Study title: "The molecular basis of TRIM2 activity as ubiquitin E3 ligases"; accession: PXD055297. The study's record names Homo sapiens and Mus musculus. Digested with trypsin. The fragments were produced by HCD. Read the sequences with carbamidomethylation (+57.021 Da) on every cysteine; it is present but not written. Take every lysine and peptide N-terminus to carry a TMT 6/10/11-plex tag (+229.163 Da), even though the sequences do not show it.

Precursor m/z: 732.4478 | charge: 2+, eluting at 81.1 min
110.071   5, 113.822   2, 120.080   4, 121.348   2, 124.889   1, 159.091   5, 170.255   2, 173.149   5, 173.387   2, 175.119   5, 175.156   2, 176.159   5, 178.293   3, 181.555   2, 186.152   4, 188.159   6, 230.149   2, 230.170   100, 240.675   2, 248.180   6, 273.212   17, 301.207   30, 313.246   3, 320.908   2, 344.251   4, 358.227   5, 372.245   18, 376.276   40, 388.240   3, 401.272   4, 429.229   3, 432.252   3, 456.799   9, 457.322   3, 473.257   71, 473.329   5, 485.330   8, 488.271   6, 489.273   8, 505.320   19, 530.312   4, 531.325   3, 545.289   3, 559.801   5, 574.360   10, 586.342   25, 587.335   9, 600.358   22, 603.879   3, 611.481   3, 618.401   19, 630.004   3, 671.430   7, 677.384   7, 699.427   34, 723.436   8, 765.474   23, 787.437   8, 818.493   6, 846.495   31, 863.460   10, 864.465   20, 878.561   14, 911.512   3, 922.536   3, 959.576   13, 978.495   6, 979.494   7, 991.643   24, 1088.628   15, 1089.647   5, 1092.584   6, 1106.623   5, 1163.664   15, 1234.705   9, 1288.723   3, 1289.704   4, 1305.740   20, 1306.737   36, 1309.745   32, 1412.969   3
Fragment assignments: 120.08 Imm-F, 230.17 intact tag, 273.21 a1, 301.21 b1, 358.23 b2, 376.28 y1, 473.26 b3, 489.27 internal-DLLF, 505.32 y2, 586.34 b4, 618.40 y3, 671.43 a5, 699.43 b5, 765.47 y4, 846.50 b6, 878.56 y5, 959.58 b7, 991.64 y6, 1088.63 b8, 1089.65 y7-17
Plausible peptides:
* AGDLLFIEK [very high, 99%]
Chemical formula: C63[13C]8H116N12[15N]2O18; Calculated mass: 1462.8801 Da; Explained intensity: 55%; Protein: Chromatin assembly factor 1 subunit A (Chaf1a, Q9QWF0); Position in protein: 212-220; Neutral mass: 1462.881 Da; Order not shown by the fragments: none